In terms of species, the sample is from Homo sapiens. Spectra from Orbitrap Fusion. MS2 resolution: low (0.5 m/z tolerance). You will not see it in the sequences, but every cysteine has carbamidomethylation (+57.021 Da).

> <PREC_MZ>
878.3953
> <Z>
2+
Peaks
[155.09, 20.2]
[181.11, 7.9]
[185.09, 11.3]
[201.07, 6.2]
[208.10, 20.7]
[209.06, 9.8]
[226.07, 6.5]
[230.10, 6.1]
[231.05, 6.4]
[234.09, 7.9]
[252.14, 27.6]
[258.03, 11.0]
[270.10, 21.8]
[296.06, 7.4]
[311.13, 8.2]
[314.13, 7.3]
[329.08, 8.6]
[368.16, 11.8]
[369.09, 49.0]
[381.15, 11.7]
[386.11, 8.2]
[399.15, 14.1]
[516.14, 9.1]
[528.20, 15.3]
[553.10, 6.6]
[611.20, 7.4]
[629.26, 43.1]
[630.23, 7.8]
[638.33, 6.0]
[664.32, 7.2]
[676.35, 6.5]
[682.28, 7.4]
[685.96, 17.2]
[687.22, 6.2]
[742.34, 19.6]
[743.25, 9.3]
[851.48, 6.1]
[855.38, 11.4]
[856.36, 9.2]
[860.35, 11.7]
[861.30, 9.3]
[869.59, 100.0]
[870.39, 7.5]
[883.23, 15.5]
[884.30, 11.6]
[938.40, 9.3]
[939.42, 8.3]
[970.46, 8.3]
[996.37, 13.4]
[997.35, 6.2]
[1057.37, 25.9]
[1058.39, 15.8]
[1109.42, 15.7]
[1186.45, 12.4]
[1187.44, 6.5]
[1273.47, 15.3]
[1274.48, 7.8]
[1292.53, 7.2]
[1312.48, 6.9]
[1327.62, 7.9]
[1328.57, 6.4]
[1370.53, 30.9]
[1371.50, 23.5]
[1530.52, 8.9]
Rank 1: QPCPSESDIITEEDK[Label:13C(6)15N(2)] (prob. 99%)
PTMs: a heavy SILAC label on K15
Intensity explained: 73%
Bond coverage: 13 of 14
Measured neutral mass: 1754.776 Da
Stretches of unproven order: Q1-P2
Fragment assignments:
155.09 → y1
208.10 → b2-H2O
226.07 → b2
252.14 → y2-H2O
270.10 → y2
368.16 → b3-H2O
369.09 → b3-NH3
381.15 → y3-H2O
386.11 → b3
399.15 → y3
528.20 → y4
553.10 → b5-NH3
611.20 → y5-H2O
629.26 → y5
630.23 → y5 iso1
682.28 → b6-NH3
685.96 → y12++
742.34 → y6
743.25 → y6 iso1
855.38 → y7
869.59 → precursor-H2O++
883.23 → b8-H2O
970.46 → y8
996.37 → b9-H2O
1057.37 → y9
1058.39 → y9 iso1
1109.42 → b10-H2O
1186.45 → y10
1187.44 → y10 iso1
1273.47 → y11
1274.48 → y11 iso1
1370.53 → y12
1371.50 → y12 iso1
1530.52 → y13